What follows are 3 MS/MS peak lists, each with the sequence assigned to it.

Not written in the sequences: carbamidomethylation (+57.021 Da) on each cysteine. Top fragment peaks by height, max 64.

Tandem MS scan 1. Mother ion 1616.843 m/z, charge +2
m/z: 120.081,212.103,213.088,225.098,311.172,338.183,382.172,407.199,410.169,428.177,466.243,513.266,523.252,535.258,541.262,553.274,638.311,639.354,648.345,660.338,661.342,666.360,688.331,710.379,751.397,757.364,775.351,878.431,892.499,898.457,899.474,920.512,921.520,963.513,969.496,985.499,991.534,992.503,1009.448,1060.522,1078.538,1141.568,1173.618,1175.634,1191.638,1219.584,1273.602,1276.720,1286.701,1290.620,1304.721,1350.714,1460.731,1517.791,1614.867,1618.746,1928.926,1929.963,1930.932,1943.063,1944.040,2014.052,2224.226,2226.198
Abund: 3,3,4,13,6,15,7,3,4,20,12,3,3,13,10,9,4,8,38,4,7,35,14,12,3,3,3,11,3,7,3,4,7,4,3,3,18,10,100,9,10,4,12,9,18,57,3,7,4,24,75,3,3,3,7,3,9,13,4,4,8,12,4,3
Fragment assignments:
ion	m/z
y10	1009.448
y12 +PL	1219.584
y13 +A	1290.620
y15 +GL	1460.731
b2 +SH	225.098
b3 +I	338.183
b4 +Q	466.243
b5 +S	553.274
b6 +L	666.360
b8 +PD	878.431
b9 +L	991.534
b10 +S	1078.538
b11 +L	1191.638
b12 +L	1304.721
b15 +PNV	1614.867
b19	1943.063
b22 +APL	2224.226
b5-H2O	535.258
b6-H2O	648.345
b11-H2O	1173.618
b12-H2O	1286.701
b19-NH3++	963.513
a12	1276.720
int(PN)	212.103
int(PD)	213.088
int(PNV)	311.172
int(PSAGD)	428.177
int(PSAGDL)	541.262
F immonium	120.081
Candidate peptides:
1) SHIQSLPDLSLLPNVTGGLAPLPSAGDLFSTD (confidence 0.90)
Mods: none | Chemical formula: C144H230N36O48 | Monoisotopic mass: 3231.6663 Da

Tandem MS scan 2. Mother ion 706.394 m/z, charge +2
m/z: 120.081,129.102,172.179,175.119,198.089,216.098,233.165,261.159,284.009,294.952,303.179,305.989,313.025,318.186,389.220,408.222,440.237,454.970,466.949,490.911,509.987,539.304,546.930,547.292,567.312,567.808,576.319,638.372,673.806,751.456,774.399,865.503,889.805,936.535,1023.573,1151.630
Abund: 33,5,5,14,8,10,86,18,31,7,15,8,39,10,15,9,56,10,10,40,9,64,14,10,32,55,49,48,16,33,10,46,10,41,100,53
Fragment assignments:
ion	m/z
y1 +R	175.119
y2 +Q	303.179
y3 +H	440.237
y4 +V	539.304
y5 +V	638.372
y6 +L	751.456
y7 +N	865.503
y8 +A	936.535
y9 +S	1023.573
y10 +Q	1151.630
y10++	576.319
b2 +FI	261.159
b3 +Q	389.220
b5 +SA	547.292
y10-H2O++	567.312
y10-NH3++	567.808
a2	233.165
int(QS-H2O)	198.089
int(QS)	216.098
F immonium	120.081
Candidate peptides:
1) FIQSANLVVHQR (confidence 0.99)
Mods: none | Chemical formula: C63H102N20O17 | Monoisotopic mass: 1410.7732 Da

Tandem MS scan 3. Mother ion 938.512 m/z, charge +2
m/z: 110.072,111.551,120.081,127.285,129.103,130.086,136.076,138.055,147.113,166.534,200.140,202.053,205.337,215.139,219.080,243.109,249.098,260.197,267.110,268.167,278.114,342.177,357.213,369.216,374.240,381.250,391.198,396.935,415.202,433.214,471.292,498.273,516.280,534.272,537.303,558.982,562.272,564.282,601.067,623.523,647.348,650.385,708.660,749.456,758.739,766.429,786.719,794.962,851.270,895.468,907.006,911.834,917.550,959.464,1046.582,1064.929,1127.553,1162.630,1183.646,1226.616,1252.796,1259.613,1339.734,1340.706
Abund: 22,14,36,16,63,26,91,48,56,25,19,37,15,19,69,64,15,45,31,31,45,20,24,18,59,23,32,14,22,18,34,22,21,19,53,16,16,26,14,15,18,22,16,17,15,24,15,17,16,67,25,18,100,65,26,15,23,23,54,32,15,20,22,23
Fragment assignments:
ion	m/z
y1 +K	147.113
y2 +L	260.197
y3 +N	374.240
y4 +Y	537.303
y5 +L	650.385
y6 +V	749.456
y8 +PA	917.550
y9 +E	1046.582
y10 +H	1183.646
b2 +AM[Oxidation]	219.080
b4 +LT	433.214
b8	959.464
b10 +PA	1127.553
b10++	564.282
b11 +V	1226.616
y1-H2O	129.103
y1-NH3	130.086
y3-NH3	357.213
b3-CH4SO	268.167
b4-CH4SO	369.216
b4-H2O	415.202
b5-CH4SO	516.280
b5-H2O	562.272
b7-CH4SO	766.429
b8-CH4SO	895.468
b11-CH4SO	1162.630
int(LT)	215.139
int(HE-H2O)	249.098
int(HE)	267.110
int(YN)	278.114
int(PAVL)	381.250
int(LYN)	391.198
H immonium	110.072
F immonium	120.081
Y immonium	136.076
Candidate peptides:
1) AM[Oxidation]LTFLHEPAVLYNLK (confidence 0.99)
Mods: oxidation on M2 | Chemical formula: C88H138N20O23S | Monoisotopic mass: 1874.9964 Da

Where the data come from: This one is from Homo sapiens. MS2 fragmentation method: HCD.